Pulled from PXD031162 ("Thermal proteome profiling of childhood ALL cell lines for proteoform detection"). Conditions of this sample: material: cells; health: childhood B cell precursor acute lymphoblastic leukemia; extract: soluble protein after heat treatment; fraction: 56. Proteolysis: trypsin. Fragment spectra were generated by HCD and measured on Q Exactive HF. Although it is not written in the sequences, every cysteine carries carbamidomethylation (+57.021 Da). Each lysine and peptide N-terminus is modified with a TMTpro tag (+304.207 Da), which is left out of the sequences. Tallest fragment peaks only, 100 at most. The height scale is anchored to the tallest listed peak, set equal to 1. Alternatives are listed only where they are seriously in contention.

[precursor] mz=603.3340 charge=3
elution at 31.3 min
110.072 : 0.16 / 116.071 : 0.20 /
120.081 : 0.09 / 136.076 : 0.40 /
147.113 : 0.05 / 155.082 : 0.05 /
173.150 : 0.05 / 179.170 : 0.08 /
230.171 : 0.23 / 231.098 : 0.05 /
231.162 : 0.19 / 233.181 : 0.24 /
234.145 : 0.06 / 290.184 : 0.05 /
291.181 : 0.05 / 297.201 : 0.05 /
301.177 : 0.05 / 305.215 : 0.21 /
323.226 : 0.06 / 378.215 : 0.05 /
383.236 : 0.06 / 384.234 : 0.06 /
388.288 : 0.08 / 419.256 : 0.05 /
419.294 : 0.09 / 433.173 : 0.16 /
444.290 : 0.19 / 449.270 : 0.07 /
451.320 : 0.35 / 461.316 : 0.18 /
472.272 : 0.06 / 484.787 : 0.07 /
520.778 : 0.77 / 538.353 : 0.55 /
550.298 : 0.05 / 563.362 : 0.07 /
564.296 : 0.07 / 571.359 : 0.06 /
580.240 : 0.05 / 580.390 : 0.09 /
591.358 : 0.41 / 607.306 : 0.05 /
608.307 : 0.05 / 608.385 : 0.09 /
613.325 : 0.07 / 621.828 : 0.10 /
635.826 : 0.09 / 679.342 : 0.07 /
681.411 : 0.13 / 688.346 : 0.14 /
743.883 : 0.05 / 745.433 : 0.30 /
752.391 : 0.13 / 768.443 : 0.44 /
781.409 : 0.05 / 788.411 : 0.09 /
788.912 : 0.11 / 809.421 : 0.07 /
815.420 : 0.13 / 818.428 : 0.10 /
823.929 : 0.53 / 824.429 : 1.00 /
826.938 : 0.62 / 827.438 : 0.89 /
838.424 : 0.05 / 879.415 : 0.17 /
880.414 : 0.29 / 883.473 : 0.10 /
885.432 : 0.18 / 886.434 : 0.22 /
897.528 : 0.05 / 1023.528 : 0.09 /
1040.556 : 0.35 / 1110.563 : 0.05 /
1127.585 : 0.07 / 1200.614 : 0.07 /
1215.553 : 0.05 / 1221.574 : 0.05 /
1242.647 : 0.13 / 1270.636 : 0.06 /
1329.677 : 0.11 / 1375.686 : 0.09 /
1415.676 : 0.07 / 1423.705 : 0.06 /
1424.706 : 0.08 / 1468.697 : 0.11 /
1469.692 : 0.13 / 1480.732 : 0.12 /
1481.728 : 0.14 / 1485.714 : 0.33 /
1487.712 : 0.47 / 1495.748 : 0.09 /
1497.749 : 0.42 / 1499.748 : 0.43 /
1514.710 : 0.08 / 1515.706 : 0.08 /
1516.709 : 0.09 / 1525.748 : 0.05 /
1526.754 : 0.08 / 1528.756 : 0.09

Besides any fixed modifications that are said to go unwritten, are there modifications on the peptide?
Yes, the peptide carries methylation on E8.

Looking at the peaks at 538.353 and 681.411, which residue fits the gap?
Delta = 143.058; match: glutamate (E) with methylation (residue mass 143.058).

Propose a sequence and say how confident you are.
1. RFPGYDSE[+14.0157]SK, 0.90

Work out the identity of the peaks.
imm F 120.081, imm Y 136.076, b1²⁺ 231.162, tag ion 305.215, internal-PGYD 433.173, y1 451.320, b1 461.316, b6²⁺ 520.778, y2 538.353, b7²⁺ 564.296, a2 580.390, b2-NH3 591.358, b2 608.385, b8²⁺ 635.826, b9²⁺ 679.342, y3 681.411, b4-NH3 745.433, y4 768.443, y5 883.473, b6-NH3 1023.528, b6 1040.556, b7-NH3 1110.563, b7 1127.585, y8 1200.614, a8 1242.647, b8 1270.636, y9-H2O 1329.677

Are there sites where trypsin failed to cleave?
Missed after R1; count 1.

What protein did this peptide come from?
Large ribosomal subunit protein uL18 (RPL5, P46777), residues 179 to 188.

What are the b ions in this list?
b1, b2, b6, b7, b8 and b9.

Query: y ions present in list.
y1, y2, y3, y4, y5 and y8.